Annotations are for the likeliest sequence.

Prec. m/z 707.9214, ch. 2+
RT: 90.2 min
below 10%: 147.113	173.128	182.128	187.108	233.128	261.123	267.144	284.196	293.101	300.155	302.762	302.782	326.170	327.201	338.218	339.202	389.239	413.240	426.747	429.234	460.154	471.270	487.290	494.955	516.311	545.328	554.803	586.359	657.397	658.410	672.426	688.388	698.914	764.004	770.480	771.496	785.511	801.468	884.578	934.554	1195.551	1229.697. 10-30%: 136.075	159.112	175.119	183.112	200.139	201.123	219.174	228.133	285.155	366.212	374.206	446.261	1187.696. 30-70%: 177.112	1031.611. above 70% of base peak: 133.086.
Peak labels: {"imm(Y)": 136.075, "y1": 147.113, "a2": 200.139, "b2": 228.133, "b3-18": 267.144, "int. LVA": 284.196, "b3": 285.155, "int. ALN(deam)": 300.155, "b4-18": 366.212, "int. PYI": 374.206, "y4-17": 429.234, "y4": 446.261, "int. PYIL": 487.290, "y9^2": 516.311, "y5": 545.328, "int. PYILV": 586.359, "int. PYILVA": 657.397, "y6": 658.410, "p-18^2": 698.914, "y7": 771.496, "y8": 934.554, "y9": 1031.611, "y11": 1187.696}
Assignment: QVGVPYILVALN(deam)K - probable
Modifications: deamidation on N12
Elemental formula: C67H111N15O18
Cleavages seen: 9 of 12
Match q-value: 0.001

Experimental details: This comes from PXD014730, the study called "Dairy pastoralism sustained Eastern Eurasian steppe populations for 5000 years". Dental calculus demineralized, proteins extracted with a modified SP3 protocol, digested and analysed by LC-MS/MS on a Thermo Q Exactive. The sample: organism: Homo sapiens (ancient); material: dental calculus; extract: demineralized, SP3 protein extraction. The protease used was trypsin. MS/MS acquired on Q Exactive.